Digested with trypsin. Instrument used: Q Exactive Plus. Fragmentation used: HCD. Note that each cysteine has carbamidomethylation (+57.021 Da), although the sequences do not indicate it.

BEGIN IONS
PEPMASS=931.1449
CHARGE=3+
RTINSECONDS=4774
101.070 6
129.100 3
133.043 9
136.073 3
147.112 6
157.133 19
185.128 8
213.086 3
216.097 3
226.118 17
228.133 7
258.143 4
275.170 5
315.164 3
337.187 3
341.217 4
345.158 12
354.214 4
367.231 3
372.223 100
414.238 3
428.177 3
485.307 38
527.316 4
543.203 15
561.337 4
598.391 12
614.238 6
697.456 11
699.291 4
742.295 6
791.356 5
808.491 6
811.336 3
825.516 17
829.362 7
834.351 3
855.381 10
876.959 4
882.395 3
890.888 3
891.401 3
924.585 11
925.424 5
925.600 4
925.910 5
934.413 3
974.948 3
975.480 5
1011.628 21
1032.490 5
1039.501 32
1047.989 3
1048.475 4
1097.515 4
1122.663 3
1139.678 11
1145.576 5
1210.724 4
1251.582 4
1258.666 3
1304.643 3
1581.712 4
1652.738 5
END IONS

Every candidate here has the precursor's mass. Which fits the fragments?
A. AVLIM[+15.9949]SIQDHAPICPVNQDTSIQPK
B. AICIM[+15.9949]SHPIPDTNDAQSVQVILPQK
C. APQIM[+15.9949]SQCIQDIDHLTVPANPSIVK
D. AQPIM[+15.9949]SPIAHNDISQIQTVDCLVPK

B
Tally of matched b and y ions: 3 for A, 23 for B, 2 for C and 1 for D.

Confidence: almost certain
Assignments: 101.070 imm(Q) | 133.043 imm(C(cam)) | 147.112 y1 | 157.133 a2 | 185.128 b2 | 213.086 int. PD | 216.097 int. TN | 226.118 int. PQ | 228.133 int. VQ | 258.143 y2-NH3 | 275.170 y2 | 315.164 int. QSV | 341.217 int. QVI | 345.158 b3 | 354.214 y3-H2O | 372.223 y3 | 428.177 int. PDTN | 485.307 y4 | 543.203 int. PDTND | 561.337 y10-H2O^2+ | 598.391 y5 | 614.238 int. PDTNDA | 697.456 y6 | 791.356 b14^2+ | 808.491 y7-NH3 | 825.516 y7 | 829.362 b7 | 876.959 y16^2+ | 882.395 b16-NH3^2+ | 924.585 y8 | 925.910 b17-NH3^2+ | 934.413 b17^2+ | 974.948 b18-H2O^2+ | 1011.628 y9 | 1039.501 b9 | 1047.989 b19^2+ | 1097.515 b20^2+ | 1139.678 y10 | 1210.724 y11 | 1251.582 b11 | 1581.712 b14 | 1652.738 b15